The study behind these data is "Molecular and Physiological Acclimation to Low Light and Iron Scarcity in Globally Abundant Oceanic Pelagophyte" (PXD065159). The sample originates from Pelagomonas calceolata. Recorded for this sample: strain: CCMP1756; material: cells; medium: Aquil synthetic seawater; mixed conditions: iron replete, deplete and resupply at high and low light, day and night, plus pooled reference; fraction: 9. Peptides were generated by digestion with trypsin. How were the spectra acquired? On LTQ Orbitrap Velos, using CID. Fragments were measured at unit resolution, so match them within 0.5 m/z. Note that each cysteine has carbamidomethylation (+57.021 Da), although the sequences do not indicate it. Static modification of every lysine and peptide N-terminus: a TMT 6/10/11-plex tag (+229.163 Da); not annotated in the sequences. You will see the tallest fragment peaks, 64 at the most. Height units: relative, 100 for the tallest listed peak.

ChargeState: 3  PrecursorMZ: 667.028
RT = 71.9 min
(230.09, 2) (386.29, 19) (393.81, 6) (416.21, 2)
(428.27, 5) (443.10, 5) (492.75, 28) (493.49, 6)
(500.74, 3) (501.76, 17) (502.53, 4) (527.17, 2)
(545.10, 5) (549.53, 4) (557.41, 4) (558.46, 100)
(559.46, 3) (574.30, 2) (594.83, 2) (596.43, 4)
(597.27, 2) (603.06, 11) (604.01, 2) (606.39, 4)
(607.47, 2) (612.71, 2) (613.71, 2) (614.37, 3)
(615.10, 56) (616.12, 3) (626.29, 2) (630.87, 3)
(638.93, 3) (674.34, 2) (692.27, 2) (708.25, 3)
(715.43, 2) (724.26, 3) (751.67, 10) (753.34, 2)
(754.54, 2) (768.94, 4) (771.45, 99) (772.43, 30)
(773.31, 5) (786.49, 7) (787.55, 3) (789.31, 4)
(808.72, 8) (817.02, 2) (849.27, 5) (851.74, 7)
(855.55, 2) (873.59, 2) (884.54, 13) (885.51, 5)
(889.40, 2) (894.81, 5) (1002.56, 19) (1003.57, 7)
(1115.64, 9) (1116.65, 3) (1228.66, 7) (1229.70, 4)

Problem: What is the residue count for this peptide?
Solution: Its length is 15 residues.

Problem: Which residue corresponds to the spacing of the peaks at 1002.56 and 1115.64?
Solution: Difference 113.08, in line with leucine or isoleucine (L/I) (residue mass 113.08).

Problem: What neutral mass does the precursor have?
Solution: 1998.062 Da, found by subtracting 1.00728 from the m/z and multiplying the difference by 3.

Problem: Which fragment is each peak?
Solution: 558.46 = b8^2; 771.45 = y6; 615.10 = b9^2; 772.43 = y6+i; 492.75 = b7-18^2; 386.29 = y6^2; 1002.56 = b7; 501.76 = b7^2; 884.54 = y7; 1115.64 = b8; 1003.57 = b7+i; 786.49 = b5; 1228.66 = b9; 885.51 = y7+i; 1229.70 = b9+i; 1116.65 = b8+i; 787.55 = b5+i; 715.43 = b4; 674.34 = y5; 873.59 = b6; 416.21 = y3

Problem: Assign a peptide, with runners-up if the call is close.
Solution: VAEWASELLPEELQR [near certain, 99%]

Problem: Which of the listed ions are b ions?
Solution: b4, b5, b6, b7, b8 and b9.

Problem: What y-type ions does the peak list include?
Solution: y3, y5, y6 and y7.

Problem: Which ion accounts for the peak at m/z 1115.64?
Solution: m/z 1115.64 is due to b8, that is, the first 8 residues (VAEWASEL), charge 1+.

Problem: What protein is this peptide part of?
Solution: PPM-type phosphatase domain-containing protein (PCAL00307_LOCUS15982, A0A7S4EAR1), residues 199 to 213.